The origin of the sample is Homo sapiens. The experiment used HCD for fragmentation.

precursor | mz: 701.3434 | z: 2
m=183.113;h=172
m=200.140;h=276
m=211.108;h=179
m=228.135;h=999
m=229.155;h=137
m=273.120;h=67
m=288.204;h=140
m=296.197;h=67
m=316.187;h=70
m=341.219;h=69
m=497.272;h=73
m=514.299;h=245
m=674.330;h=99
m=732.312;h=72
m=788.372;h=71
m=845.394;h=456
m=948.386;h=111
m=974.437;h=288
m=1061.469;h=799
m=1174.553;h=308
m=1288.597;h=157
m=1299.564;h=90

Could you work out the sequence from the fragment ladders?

In neutral form, the 2+ precursor at m/z 701.3434 has a mass of 1400.672 Da.

The y-ion series, read from the C-terminus, with a start of 19.018 (water plus a proton):
y2 288.204: +269.186 = a gap that fits L/I + R (order open)
y4 514.299: +226.095 = a gap that fits E + P (order open)
y5 674.330: +160.031 = C(+57.02)
y6 788.372: +114.042 = N
y7 845.394: +57.022 = G
y8 974.437: +129.043 = E
y9 1061.469: +87.032 = S
y10 1174.553: +113.084 = L/I
y11 1288.597: +114.044 = N
Remainder from the last y ion to MH+: 113.08 = L/I

b series, read from the N-terminus, beginning at a proton (1.007):
b2 228.135: +227.128 = a gap that fits A + R, or L/I + N, or Q + V (order open)
b3 341.219: +113.084 = L/I

Putting the steps together: LNLSEGNC(cam)(226.095 Da)(269.186 Da). This is not a full sequence. Read L as L or I.

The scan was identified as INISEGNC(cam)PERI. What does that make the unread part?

PE weighs 226.095, for the gap of 226.095.
RI weighs 269.185, for the gap of 269.186.
Total: 1400.672 Da calculated, 1400.672 Da from the precursor.

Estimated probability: 0.99
Matched peaks: 200.140: a2 | 211.108: b2-NH3 | 228.135: b2 | 288.204: y2 | 341.219: b3 | 497.272: y4-NH3 | 514.299: y4 | 674.330: y5 | 788.372: y6 | 845.394: y7 | 974.437: y8 | 1061.469: y9 | 1174.553: y10 | 1288.597: y11